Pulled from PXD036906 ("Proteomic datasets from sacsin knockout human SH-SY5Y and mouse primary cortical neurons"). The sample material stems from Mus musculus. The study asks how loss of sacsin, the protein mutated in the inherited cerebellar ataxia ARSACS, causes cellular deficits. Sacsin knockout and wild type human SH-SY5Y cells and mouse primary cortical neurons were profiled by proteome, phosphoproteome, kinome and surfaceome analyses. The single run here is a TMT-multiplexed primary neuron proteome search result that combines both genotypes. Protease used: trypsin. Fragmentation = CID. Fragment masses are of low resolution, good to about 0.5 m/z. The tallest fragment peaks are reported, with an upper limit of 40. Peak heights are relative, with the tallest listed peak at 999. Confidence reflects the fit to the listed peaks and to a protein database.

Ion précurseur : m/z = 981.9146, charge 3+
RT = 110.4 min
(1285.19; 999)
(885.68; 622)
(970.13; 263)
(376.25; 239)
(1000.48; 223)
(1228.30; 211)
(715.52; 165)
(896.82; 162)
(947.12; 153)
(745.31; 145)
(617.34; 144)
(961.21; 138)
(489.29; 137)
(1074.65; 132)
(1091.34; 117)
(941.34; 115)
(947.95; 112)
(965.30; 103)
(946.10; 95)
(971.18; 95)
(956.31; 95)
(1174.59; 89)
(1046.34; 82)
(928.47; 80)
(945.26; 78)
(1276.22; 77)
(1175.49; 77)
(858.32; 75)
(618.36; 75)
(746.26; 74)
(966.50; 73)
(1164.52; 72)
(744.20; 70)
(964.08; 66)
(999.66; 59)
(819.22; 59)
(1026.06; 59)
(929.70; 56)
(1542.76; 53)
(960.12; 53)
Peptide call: [TMT6plex]-SVLQSPLFSQILNLQTSLQQLK[TMT6plex]
Probability: 0.90
Modifications: a TMT 6/10/11-plex tag on the N-terminus and a TMT 6/10/11-plex tag on K22
Formula: C128[13C]8H229N31[15N]2O38
Mass error: +0.3 ppm
Bond coverage: 11 of 21
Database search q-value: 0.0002
Source protein: Multiple PDZ domain protein (Mpdz, Q8VBX6)
Organism: Mus musculus
Measured neutral mass: 2942.722 Da
Fragment matches: 376.25 (y1), 489.29 (y2), 617.34 (y3), 745.31 (y4), 858.32 (y5), 945.26 (y6), 1046.34 (y7), 1174.59 (y8), 744.20 (b5), 715.52 (b11++), 1542.76 (b12), 885.68 (b14++), 1000.48 (b16++), 1164.52 (b19++), 1228.30 (b20++), 1285.19 (b21++), 928.47 (y6-NH3), 618.36 (y3 13C), 746.26 (y4 13C), 1175.49 (y8 13C)